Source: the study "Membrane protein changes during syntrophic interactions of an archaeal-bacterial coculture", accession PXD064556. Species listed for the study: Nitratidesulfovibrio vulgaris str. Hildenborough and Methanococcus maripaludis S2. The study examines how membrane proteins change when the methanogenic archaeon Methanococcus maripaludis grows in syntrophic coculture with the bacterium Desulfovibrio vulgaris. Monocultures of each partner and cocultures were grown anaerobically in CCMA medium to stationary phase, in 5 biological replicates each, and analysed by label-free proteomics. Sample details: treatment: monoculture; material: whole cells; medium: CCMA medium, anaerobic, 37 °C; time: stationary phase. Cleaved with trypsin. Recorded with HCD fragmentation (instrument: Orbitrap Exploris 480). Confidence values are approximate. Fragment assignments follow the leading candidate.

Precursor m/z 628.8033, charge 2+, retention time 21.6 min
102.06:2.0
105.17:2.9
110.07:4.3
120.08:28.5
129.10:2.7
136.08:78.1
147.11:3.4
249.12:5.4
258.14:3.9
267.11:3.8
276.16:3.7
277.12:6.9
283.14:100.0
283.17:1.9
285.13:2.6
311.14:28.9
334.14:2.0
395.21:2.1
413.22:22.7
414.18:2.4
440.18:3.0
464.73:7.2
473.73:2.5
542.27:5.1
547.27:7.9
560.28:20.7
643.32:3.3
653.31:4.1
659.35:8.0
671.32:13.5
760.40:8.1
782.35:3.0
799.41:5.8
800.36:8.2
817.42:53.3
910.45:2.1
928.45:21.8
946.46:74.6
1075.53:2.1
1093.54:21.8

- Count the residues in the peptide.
  Peptide length = 10 residues.

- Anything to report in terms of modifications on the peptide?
  No, none to report.

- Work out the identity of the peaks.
  102.06 is imm E | 110.07 is imm H | 120.08 is imm F | 129.10 is y(1)-H2O | 136.08 is imm Y | 147.11 is y(1) | 249.12 is internal FE-CO | 258.14 is y(2)-H2O | 267.11 is internal HE | 276.16 is y(2) | 277.12 is internal FE | 283.14 is a(2) | 285.13 is internal FH | 311.14 is b(2) | 334.14 is internal FEG | 395.21 is y(3)-H2O | 413.22 is y(3) | 414.18 is internal FHE | 440.18 is b(3) | 464.73 is y(8)-H2O^2+ | 473.73 is y(8)^2+ | 542.27 is y(4)-H2O | 547.27 is y(9)^2+ | 560.28 is y(4) | 659.35 is y(5) | 760.40 is y(6) | 799.41 is y(7)-H2O | 817.42 is y(7) | 928.45 is y(8)-H2O | 946.46 is y(8) | 1075.53 is y(9)-H2O | 1093.54 is y(9)

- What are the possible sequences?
  1) YFEGTVFHEK (confidence 0.99)

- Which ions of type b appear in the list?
  b2 and b3.

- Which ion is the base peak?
  m/z 283.14 is assigned as a(2), that is, the first 2 residues (YF), charge 1+, minus CO.

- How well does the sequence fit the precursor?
  The deviation from the calculated m/z of 628.8009 is +3.7 ppm.